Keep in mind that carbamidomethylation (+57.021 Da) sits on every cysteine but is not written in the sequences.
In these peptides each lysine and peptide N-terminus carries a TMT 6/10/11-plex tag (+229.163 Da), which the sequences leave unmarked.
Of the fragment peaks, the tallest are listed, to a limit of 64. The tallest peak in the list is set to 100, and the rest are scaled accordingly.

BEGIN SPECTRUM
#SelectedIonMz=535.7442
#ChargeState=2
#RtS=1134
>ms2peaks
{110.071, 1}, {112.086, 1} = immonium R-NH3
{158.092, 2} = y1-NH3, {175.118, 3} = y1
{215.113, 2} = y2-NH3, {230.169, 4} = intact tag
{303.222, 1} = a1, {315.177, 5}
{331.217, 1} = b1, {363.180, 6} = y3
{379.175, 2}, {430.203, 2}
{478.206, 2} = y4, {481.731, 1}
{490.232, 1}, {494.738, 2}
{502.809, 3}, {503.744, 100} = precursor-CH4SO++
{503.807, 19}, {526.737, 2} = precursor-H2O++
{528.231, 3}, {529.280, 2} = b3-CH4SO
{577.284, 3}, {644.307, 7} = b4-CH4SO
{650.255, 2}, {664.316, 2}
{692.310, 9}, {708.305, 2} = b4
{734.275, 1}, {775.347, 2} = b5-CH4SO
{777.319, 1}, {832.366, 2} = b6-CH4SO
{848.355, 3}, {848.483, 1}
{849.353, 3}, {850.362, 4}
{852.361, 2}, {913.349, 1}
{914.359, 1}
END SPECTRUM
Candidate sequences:
  TM[+15.9949]DDMGR 0.50
  TMDDM[+15.9949]GR 0.40
Source protein: Amine oxidase (MAOB, A0ABI7VS46)
Observed mass: 1069.474 Da

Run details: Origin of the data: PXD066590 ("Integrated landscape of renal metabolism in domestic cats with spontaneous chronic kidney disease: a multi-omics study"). Sample organism: Felis catus. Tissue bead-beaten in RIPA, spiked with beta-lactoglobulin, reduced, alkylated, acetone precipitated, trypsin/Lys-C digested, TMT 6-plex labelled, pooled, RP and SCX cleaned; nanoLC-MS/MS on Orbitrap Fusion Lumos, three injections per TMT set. Experimental condition: material: kidney cortex. Protease for the digest: trypsin. Data were collected on Orbitrap Fusion Lumos.